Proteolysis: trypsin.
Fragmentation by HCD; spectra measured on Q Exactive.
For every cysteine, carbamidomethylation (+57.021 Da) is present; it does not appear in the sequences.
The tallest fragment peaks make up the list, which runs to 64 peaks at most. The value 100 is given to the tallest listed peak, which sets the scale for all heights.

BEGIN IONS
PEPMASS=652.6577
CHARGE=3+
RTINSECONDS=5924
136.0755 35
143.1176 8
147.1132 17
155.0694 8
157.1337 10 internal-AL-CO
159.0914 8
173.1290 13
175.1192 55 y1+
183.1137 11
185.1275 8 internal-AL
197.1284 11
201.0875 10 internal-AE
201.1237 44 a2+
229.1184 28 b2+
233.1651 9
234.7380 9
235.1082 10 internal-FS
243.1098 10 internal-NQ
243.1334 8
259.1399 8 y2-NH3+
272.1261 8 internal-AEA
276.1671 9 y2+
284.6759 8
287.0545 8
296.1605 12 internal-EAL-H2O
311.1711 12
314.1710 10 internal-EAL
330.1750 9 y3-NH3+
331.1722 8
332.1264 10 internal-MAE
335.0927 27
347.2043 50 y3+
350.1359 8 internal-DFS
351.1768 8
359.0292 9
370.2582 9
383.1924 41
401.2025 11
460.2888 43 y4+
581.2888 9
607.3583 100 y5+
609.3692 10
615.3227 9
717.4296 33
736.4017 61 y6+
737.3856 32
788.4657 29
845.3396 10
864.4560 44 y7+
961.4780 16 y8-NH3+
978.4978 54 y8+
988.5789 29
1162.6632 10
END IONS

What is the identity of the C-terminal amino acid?
The residue is arginine (R).

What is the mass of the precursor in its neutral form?
Using (m/z − 1.00728) × 3, the mass is 1954.951 Da.

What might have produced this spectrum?
LDFSMAEALNQEFLATR
Assignment confidence: secure, 99%